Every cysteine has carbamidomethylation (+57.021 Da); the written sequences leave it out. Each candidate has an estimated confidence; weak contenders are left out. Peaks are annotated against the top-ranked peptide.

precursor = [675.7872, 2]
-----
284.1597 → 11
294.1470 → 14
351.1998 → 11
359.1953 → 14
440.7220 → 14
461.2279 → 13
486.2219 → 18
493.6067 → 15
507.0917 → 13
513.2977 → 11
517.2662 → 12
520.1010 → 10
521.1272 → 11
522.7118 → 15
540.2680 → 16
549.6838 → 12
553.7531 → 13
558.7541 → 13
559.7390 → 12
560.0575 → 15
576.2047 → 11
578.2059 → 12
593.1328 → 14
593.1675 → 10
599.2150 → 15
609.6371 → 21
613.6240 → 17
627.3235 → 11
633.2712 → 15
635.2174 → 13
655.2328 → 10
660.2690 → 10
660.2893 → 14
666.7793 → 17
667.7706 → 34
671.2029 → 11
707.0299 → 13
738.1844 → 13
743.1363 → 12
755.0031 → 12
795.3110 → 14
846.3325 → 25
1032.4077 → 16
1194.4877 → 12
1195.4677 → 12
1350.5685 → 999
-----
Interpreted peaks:
1194.4877  y11
486.2219  b4
846.3325  b7
1032.4077  b9
666.7793  p-H2O^2+
1350.5685  p
Candidate: REAECAEADSGR
ID confidence: 90%
Mods: only the fixed ones
Molecular formula: C50H83N19O23S
Explained intensity: 67%
Cleavages seen: 4 of 11
Order not shown by the fragments: E2-E4, C5-E7, A8-D9, S10-R12

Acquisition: Origin (species): Caulobacter vibrioides NA1000. Sample details: strain: NA1000; material: whole cells. Digestion was done with trypsin. Run on timsTOF Pro.